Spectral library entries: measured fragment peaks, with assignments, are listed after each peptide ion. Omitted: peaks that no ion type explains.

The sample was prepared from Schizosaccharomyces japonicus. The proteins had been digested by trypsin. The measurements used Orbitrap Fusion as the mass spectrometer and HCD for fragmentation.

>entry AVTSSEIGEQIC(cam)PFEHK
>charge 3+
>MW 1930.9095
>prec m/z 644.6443
m/e|RA|label
129.102|999|y1-H2O
143.118|813|a2
147.112|248|y1
171.113|389|b2
272.160|130|b3
284.172|195|y2
405.161|246|internal C(cam)PF
557.256|118|b6-H2O
622.791|208|y10²⁺
639.319|138|y5-H2O
657.337|969|y5
679.331|262|y11²⁺
787.373|292|y13²⁺
787.872|340|y13²⁺ M+1
817.368|898|y6
830.886|218|y14²⁺
831.388|242|y14²⁺ M+1
881.411|625|y15²⁺
881.911|891|y15²⁺ M+1
1244.569|526|y10
//
Posterior probability: 99%

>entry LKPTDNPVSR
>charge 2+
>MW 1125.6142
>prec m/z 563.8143
m/e|RA|label
242.186|61|b2
443.225|287|y8²⁺
458.275|24|y4
507.273|59|y9²⁺
572.315|77|y5
687.343|56|y6
788.390|71|y7
868.419|23|y8-NH3
885.442|999|y8
//
Posterior probability: 99%